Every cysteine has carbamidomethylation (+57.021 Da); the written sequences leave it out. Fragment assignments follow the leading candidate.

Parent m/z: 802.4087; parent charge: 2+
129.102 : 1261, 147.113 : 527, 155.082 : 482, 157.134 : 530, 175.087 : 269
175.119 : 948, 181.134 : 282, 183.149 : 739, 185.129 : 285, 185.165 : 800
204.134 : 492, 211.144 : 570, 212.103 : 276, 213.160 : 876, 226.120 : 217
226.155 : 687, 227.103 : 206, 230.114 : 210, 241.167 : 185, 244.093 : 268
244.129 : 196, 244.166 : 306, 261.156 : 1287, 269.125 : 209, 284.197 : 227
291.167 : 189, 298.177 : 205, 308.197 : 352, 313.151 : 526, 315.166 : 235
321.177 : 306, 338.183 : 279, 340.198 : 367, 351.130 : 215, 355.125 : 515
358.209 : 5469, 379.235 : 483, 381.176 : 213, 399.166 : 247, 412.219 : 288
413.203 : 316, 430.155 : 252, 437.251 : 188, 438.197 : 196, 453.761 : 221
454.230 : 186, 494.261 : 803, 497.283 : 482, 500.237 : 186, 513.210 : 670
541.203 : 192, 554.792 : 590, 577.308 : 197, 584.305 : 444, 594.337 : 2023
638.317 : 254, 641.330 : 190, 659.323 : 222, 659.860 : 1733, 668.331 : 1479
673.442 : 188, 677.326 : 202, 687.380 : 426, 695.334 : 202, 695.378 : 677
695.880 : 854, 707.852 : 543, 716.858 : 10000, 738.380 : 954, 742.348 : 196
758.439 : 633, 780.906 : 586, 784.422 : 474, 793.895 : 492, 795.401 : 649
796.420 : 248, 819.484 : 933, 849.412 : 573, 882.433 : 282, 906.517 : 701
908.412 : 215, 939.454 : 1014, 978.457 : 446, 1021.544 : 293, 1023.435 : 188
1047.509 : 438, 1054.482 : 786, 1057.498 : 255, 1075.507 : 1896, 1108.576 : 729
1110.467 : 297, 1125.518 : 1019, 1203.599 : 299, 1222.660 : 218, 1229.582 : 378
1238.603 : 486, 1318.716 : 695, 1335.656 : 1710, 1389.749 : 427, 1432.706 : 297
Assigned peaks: 129.10 [y1-H2O] | 147.11 [y1] | 155.08 [GP internal] | 157.13 [LA-CO internal] | 183.15 [PL-CO internal] | 185.13 [LA internal] | 204.13 [y2] | 211.14 [PL internal] | 212.10 [GPG internal] | 227.10 [PE internal] | 241.17 [a2] | 244.09 [ADG internal] | 244.13 [y3-NH3] | 261.16 [y3] | 308.20 [PPL internal] | 340.20 [y4-H2O] | 358.21 [y4] | 379.24 [PPLA internal] | 381.18 [PGPE internal] | 438.20 [PEPGG internal] | 454.23 [PLADG internal] | 494.26 [PPLAD internal] | 584.31 [y6] | 641.33 [y7] | 659.32 [y15-H2O++] | 668.33 [y15++] | 707.85 [y16-H2O++] | 716.86 [y16++] | 738.38 [y8] | 793.90 [prec-NH3++] | 795.40 [y9] | 849.41 [b9-NH3] | 882.43 [y10] | 939.45 [y11] | 1054.48 [y12] | 1125.52 [y13] | 1229.58 [b13-NH3] | 1238.60 [y14] | 1335.66 [y15] | 1432.71 [y16]
Plausible peptides:
#1 [+43.0058]-KPPLADGSGPGPEPGGK, 0.98
Elemental formula: C69H110N20O24
Calculated mass: 1602.8002 Da
Intensity explained: 57%
Backbone bonds with an ion: 15 of 16
Protein's organism: Homo sapiens
Residues whose order the peaks leave open: P12-E13

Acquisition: Species: Homo sapiens. Sample conditions: clinical group: histologically normal; time: adult; material: CD4+ T cells; extract: basic reversed-phase peptide fractionation; method: basic reversed-phase fractionation, LTQ Orbitrap Elite; fraction: 24. Enzyme used for proteolysis: trypsin. Fragmentation = HCD.